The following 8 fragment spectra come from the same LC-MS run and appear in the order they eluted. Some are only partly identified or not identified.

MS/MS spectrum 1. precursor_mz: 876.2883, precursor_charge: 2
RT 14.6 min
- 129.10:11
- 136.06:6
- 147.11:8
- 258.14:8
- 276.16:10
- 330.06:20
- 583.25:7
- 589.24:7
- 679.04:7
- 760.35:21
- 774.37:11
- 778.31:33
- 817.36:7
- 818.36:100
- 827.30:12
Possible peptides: {"KDDSHS[+79.9663]AEDS[+79.9663]EDEK": "more likely than not", "KDDS[+79.9663]HSAEDS[+79.9663]EDEK": "less likely", "KDDS[+79.9663]HS[+79.9663]AEDSEDEK": "less likely"}
The fragments leave the site open.
Fragment annotation for the leading candidate:
- 129.10:11 (y1-H2O)
- 136.06:6 (unknown)
- 147.11:8 (y1)
- 258.14:8 (y2-H2O)
- 276.16:10 (y2)
- 330.06:20 (unknown)
- 583.25:7 (b5)
- 589.24:7 (y5-H3PO4)
- 679.04:7 (unknown)
- 760.35:21 (unknown)
- 774.37:11 (unknown)
- 778.31:33 (unknown)
- 817.36:7 (unknown)
- 818.36:100 (unknown)
- 827.30:12 (p-H3PO4++)

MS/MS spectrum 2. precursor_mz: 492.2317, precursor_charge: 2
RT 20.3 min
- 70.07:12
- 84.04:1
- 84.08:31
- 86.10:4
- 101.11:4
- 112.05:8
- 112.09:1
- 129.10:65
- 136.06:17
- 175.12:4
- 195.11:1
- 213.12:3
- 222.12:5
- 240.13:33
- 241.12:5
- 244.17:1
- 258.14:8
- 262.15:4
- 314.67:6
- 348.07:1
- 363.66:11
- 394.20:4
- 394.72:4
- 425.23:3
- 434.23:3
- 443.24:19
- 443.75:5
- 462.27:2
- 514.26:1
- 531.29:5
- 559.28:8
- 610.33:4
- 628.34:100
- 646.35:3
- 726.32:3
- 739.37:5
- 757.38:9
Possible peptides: {"KEPS[+79.9663]TVSR": "highly likely"}
Fragment annotation:
- 70.07:12 (Imm-P)
- 84.04:1 (Imm-E-H2O)
- 84.08:31 (Imm-K-NH3)
- 86.10:4 (unknown)
- 101.11:4 (a1)
- 112.05:8 (unknown)
- 112.09:1 (Imm-R-NH3)
- 129.10:65 (unknown)
- 136.06:17 (unknown)
- 175.12:4 (y1)
- 195.11:1 (unknown)
- 213.12:3 (unknown)
- 222.12:5 (unknown)
- 240.13:33 (b2-H2O)
- 241.12:5 (b2-NH3)
- 244.17:1 (unknown)
- 258.14:8 (b2)
- 262.15:4 (y2)
- 314.67:6 (y6-H3PO4++)
- 348.07:1 (unknown)
- 363.66:11 (y6++)
- 394.20:4 (unknown)
- 394.72:4 (unknown)
- 425.23:3 (unknown)
- 434.23:3 (unknown)
- 443.24:19 (p-H3PO4++)
- 443.75:5 (unknown)
- 462.27:2 (y4)
- 514.26:1 (unknown)
- 531.29:5 (y5-H3PO4)
- 559.28:8 (unknown)
- 610.33:4 (unknown)
- 628.34:100 (y6-H3PO4)
- 646.35:3 (unknown)
- 726.32:3 (y6)
- 739.37:5 (unknown)
- 757.38:9 (y7-H3PO4)

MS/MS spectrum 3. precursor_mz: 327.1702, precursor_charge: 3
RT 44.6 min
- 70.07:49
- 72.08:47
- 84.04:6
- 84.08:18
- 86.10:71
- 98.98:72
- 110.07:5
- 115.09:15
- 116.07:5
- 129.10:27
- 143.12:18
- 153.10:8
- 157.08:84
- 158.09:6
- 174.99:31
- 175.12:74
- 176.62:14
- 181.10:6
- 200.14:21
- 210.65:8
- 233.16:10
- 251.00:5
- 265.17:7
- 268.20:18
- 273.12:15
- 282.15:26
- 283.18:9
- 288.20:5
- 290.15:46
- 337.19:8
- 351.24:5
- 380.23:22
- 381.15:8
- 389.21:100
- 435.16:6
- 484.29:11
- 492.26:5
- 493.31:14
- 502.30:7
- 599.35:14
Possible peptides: {"AKT[+79.9663]PLVDR": "almost certain"}
Fragment annotation:
- 70.07:49 (Imm-P)
- 72.08:47 (Imm-V)
- 84.04:6 (unknown)
- 84.08:18 (Imm-K-NH3)
- 86.10:71 (Imm-L/I)
- 98.98:72 (unknown)
- 110.07:5 (unknown)
- 115.09:15 (unknown)
- 116.07:5 (unknown)
- 129.10:27 (unknown)
- 143.12:18 (unknown)
- 153.10:8 (unknown)
- 157.08:84 (unknown)
- 158.09:6 (y1-NH3)
- 174.99:31 (unknown)
- 175.12:74 (y1)
- 176.62:14 (unknown)
- 181.10:6 (unknown)
- 200.14:21 (b2)
- 210.65:8 (unknown)
- 233.16:10 (unknown)
- 251.00:5 (unknown)
- 265.17:7 (unknown)
- 268.20:18 (unknown)
- 273.12:15 (y2-NH3)
- 282.15:26 (unknown)
- 283.18:9 (b3-H3PO4)
- 288.20:5 (unknown)
- 290.15:46 (y2)
- 337.19:8 (unknown)
- 351.24:5 (unknown)
- 380.23:22 (b4-H3PO4)
- 381.15:8 (b3)
- 389.21:100 (y3)
- 435.16:6 (unknown)
- 484.29:11 (y4-H2O)
- 492.26:5 (unknown)
- 493.31:14 (b5-H3PO4)
- 502.30:7 (y4)
- 599.35:14 (y5)

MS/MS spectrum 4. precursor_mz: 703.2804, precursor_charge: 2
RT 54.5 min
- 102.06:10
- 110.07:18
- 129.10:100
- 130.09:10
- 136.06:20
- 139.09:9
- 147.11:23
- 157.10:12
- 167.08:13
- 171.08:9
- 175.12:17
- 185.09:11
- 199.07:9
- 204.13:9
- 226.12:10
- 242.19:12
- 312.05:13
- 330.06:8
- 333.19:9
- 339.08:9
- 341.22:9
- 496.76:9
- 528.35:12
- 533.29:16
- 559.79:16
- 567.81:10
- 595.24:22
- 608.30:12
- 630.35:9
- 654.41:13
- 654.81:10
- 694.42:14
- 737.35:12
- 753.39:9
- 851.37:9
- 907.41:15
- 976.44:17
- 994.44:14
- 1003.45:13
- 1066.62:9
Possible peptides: {"ESPSS[+79.9663]TESSTWK": "more likely than not", "ESPS[+79.9663]STESSTWK": "less likely", "ESPSST[+79.9663]ESSTWK": "less likely"}
The fragments leave the site open.
Fragment annotation for the leading candidate:
- 102.06:10 (a1)
- 110.07:18 (unknown)
- 129.10:100 (y1-H2O)
- 130.09:10 (y1-NH3)
- 136.06:20 (unknown)
- 139.09:9 (unknown)
- 147.11:23 (y1)
- 157.10:12 (unknown)
- 167.08:13 (unknown)
- 171.08:9 (unknown)
- 175.12:17 (unknown)
- 185.09:11 (unknown)
- 199.07:9 (b2-H2O)
- 204.13:9 (unknown)
- 226.12:10 (unknown)
- 242.19:12 (unknown)
- 312.05:13 (unknown)
- 330.06:8 (unknown)
- 333.19:9 (y2)
- 339.08:9 (unknown)
- 341.22:9 (unknown)
- 496.76:9 (unknown)
- 528.35:12 (unknown)
- 533.29:16 (unknown)
- 559.79:16 (unknown)
- 567.81:10 (unknown)
- 595.24:22 (y10++)
- 608.30:12 (y5)
- 630.35:9 (unknown)
- 654.41:13 (unknown)
- 654.81:10 (unknown)
- 694.42:14 (unknown)
- 737.35:12 (y6)
- 753.39:9 (unknown)
- 851.37:9 (unknown)
- 907.41:15 (y8-H3PO4)
- 976.44:17 (unknown)
- 994.44:14 (y9-H3PO4)
- 1003.45:13 (unknown)
- 1066.62:9 (unknown)

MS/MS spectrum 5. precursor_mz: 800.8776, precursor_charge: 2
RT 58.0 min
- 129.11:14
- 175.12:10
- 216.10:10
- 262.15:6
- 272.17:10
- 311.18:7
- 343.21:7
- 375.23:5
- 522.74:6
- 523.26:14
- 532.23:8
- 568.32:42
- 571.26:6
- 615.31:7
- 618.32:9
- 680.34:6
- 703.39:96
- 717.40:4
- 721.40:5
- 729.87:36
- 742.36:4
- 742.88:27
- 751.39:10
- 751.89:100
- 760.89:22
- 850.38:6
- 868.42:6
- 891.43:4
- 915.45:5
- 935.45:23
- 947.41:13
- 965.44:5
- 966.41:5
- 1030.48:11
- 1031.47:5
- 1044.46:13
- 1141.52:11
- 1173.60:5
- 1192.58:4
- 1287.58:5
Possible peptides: {"GPRPDLETS[+79.9663]PGAAPR": "highly likely"}
Fragment annotation:
- 129.11:14 (unknown)
- 175.12:10 (unknown)
- 216.10:10 (unknown)
- 262.15:6 (unknown)
- 272.17:10 (y2)
- 311.18:7 (b3)
- 343.21:7 (y3)
- 375.23:5 (unknown)
- 522.74:6 (unknown)
- 523.26:14 (b5)
- 532.23:8 (unknown)
- 568.32:42 (y6)
- 571.26:6 (unknown)
- 615.31:7 (unknown)
- 618.32:9 (unknown)
- 680.34:6 (unknown)
- 703.39:96 (unknown)
- 717.40:4 (unknown)
- 721.40:5 (unknown)
- 729.87:36 (unknown)
- 742.36:4 (unknown)
- 742.88:27 (unknown)
- 751.39:10 (unknown)
- 751.89:100 (p-H3PO4++)
- 760.89:22 (unknown)
- 850.38:6 (unknown)
- 868.42:6 (unknown)
- 891.43:4 (unknown)
- 915.45:5 (unknown)
- 935.45:23 (b9-H3PO4)
- 947.41:13 (unknown)
- 965.44:5 (unknown)
- 966.41:5 (unknown)
- 1030.48:11 (unknown)
- 1031.47:5 (unknown)
- 1044.46:13 (unknown)
- 1141.52:11 (unknown)
- 1173.60:5 (unknown)
- 1192.58:4 (y12-H3PO4)
- 1287.58:5 (unknown)

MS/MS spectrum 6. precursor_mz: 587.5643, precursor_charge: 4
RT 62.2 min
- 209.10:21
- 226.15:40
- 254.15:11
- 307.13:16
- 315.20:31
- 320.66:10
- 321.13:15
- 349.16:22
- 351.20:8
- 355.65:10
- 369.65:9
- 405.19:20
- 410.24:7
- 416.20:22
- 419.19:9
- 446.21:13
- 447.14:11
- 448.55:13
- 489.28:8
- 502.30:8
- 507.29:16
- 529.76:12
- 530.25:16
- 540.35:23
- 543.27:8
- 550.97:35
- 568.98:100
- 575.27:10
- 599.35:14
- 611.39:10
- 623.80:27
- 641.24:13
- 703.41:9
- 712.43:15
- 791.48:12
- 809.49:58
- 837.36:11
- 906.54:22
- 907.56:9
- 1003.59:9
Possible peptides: {"AGAPLPVPRGPSADLLEDLSESR": "about even"}
Fragment annotation:
- 209.10:21 (unknown)
- 226.15:40 (unknown)
- 254.15:11 (unknown)
- 307.13:16 (unknown)
- 315.20:31 (unknown)
- 320.66:10 (unknown)
- 321.13:15 (unknown)
- 349.16:22 (unknown)
- 351.20:8 (unknown)
- 355.65:10 (unknown)
- 369.65:9 (unknown)
- 405.19:20 (unknown)
- 410.24:7 (b5)
- 416.20:22 (unknown)
- 419.19:9 (unknown)
- 446.21:13 (unknown)
- 447.14:11 (unknown)
- 448.55:13 (unknown)
- 489.28:8 (b6-H2O)
- 502.30:8 (unknown)
- 507.29:16 (b6)
- 529.76:12 (unknown)
- 530.25:16 (unknown)
- 540.35:23 (unknown)
- 543.27:8 (unknown)
- 550.97:35 (unknown)
- 568.98:100 (unknown)
- 575.27:10 (unknown)
- 599.35:14 (unknown)
- 611.39:10 (unknown)
- 623.80:27 (unknown)
- 641.24:13 (unknown)
- 703.41:9 (b8)
- 712.43:15 (unknown)
- 791.48:12 (unknown)
- 809.49:58 (unknown)
- 837.36:11 (unknown)
- 906.54:22 (unknown)
- 907.56:9 (unknown)
- 1003.59:9 (unknown)

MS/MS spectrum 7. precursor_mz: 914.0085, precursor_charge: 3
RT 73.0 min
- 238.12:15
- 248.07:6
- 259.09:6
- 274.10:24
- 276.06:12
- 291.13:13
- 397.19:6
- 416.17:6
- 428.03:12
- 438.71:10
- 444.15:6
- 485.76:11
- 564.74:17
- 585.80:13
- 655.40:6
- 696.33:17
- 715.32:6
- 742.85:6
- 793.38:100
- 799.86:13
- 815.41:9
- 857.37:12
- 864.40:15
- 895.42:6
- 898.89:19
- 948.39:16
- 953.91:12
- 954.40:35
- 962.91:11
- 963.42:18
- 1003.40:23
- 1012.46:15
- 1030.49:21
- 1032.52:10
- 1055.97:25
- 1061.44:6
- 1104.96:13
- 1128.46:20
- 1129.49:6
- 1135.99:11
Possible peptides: {"SADC[+57.0215]SVQT[+79.9663]DDEDS[+79.9663]AEWEQPVRR": "more likely than not", "SADC[+57.0215]S[+79.9663]VQTDDEDS[+79.9663]AEWEQPVRR": "less likely"}
The fragments leave the site open.
Fragment annotation for the leading candidate:
- 238.12:15 (unknown)
- 248.07:6 (unknown)
- 259.09:6 (unknown)
- 274.10:24 (b3)
- 276.06:12 (unknown)
- 291.13:13 (unknown)
- 397.19:6 (unknown)
- 416.17:6 (unknown)
- 428.03:12 (unknown)
- 438.71:10 (unknown)
- 444.15:6 (unknown)
- 485.76:11 (y7++)
- 564.74:17 (unknown)
- 585.80:13 (y9++)
- 655.40:6 (y5)
- 696.33:17 (unknown)
- 715.32:6 (unknown)
- 742.85:6 (unknown)
- 793.38:100 (unknown)
- 799.86:13 (y13-H3PO4++)
- 815.41:9 (unknown)
- 857.37:12 (y14-H3PO4++)
- 864.40:15 (unknown)
- 895.42:6 (unknown)
- 898.89:19 (unknown)
- 948.39:16 (unknown)
- 953.91:12 (unknown)
- 954.40:35 (unknown)
- 962.91:11 (unknown)
- 963.42:18 (unknown)
- 1003.40:23 (unknown)
- 1012.46:15 (unknown)
- 1030.49:21 (unknown)
- 1032.52:10 (unknown)
- 1055.97:25 (unknown)
- 1061.44:6 (y17-H3PO4++)
- 1104.96:13 (y18-H3PO4++)
- 1128.46:20 (unknown)
- 1129.49:6 (unknown)
- 1135.99:11 (unknown)

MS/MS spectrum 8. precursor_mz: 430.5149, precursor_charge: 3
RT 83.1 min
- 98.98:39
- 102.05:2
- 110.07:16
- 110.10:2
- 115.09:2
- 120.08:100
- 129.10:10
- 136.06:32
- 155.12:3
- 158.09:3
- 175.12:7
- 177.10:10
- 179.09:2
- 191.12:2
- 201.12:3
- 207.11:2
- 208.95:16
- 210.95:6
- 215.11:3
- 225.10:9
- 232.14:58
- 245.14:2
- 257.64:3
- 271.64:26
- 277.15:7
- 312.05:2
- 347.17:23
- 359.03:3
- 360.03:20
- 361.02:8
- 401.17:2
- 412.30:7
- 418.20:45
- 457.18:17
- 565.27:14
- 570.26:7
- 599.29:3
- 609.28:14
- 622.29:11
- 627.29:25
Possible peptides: {"HSYS[+79.9663]LGFADGR": "highly likely"}
Fragment annotation:
- 98.98:39 (unknown)
- 102.05:2 (unknown)
- 110.07:16 (Imm-H)
- 110.10:2 (unknown)
- 115.09:2 (unknown)
- 120.08:100 (Imm-F)
- 129.10:10 (unknown)
- 136.06:32 (unknown)
- 155.12:3 (unknown)
- 158.09:3 (y1-NH3)
- 175.12:7 (y1)
- 177.10:10 (unknown)
- 179.09:2 (unknown)
- 191.12:2 (unknown)
- 201.12:3 (unknown)
- 207.11:2 (unknown)
- 208.95:16 (unknown)
- 210.95:6 (unknown)
- 215.11:3 (y2-NH3)
- 225.10:9 (b2)
- 232.14:58 (y2)
- 245.14:2 (unknown)
- 257.64:3 (unknown)
- 271.64:26 (unknown)
- 277.15:7 (unknown)
- 312.05:2 (unknown)
- 347.17:23 (y3)
- 359.03:3 (unknown)
- 360.03:20 (unknown)
- 361.02:8 (unknown)
- 401.17:2 (y4-NH3)
- 412.30:7 (unknown)
- 418.20:45 (y4)
- 457.18:17 (b4-H3PO4)
- 565.27:14 (y5)
- 570.26:7 (b5-H3PO4)
- 599.29:3 (unknown)
- 609.28:14 (unknown)
- 622.29:11 (y6)
- 627.29:25 (b6-H3PO4)

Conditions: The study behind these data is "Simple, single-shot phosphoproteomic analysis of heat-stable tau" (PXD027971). Species in the dataset: Macaca mulatta and Rattus norvegicus. The study develops an antibody-free, single-shot LC-MS/MS method to profile phosphorylation across the whole heat-stable tau protein, first in young versus aged rat frontal cortex and then in rhesus macaque prefrontal cortex. Macaques of different ages, young (<18 years) and aged (>18 years), including an aged animal with known low tau phosphorylation, were analysed. Each sample was run as total lysate and after TiO2 phosphopeptide enrichment, using either DTT or TCEP reduction. The sample: material: dorsolateral prefrontal cortex; time: 25.3 years of age; age group: aged; extract: heat-stable fraction, TiO2 phosphopeptide enrichment. Proteolytic enzyme: trypsin. The experiment used Q Exactive as its mass spectrometer.